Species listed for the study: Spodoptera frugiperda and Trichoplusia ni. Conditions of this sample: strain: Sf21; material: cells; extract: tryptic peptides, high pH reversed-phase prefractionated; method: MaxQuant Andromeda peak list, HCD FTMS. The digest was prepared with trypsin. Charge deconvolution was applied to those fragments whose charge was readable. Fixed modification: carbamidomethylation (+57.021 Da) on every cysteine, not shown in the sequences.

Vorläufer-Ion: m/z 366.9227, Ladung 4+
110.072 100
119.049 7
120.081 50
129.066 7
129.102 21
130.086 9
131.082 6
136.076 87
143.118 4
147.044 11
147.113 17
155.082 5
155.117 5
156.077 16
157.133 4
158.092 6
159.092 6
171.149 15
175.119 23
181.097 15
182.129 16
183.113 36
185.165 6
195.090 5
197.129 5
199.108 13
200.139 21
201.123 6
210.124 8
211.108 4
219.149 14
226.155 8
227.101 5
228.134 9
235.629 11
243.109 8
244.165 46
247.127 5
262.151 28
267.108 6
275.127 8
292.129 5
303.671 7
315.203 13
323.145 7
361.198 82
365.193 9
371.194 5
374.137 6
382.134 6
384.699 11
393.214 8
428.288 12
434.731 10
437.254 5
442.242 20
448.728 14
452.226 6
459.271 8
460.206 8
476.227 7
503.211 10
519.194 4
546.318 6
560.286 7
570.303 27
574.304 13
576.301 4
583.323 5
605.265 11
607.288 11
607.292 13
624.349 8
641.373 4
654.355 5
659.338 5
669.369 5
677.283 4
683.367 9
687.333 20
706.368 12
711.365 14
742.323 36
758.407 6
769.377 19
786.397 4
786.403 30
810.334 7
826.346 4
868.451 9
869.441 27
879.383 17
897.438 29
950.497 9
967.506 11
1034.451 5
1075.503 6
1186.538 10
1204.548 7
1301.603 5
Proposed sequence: VPEM[+15.9949]LHHEDWR (0.99)
Theoretical neutral mass: 1463.6616 Da; Precursor mass error: +0.1 ppm; Backbone bonds with an ion: 7 of 10; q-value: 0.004; Organism: Spodoptera frugiperda
Assigned peaks: [(110.072, "immonium H"), (158.092, "y1-NH3"), (159.092, "immonium W"), (175.119, "y1"), (197.129, "b2"), (361.198, "y2"), (374.137, "int PEM[+15.9949]"), (382.134, "int HED"), (476.227, "y3"), (519.194, "int HHED"), (605.265, "y4"), (742.323, "y5"), (879.383, "y6"), (1075.503, "y8-CH4SO"), (1204.548, "y9-CH4SO"), (1301.603, "y10-CH4SO")]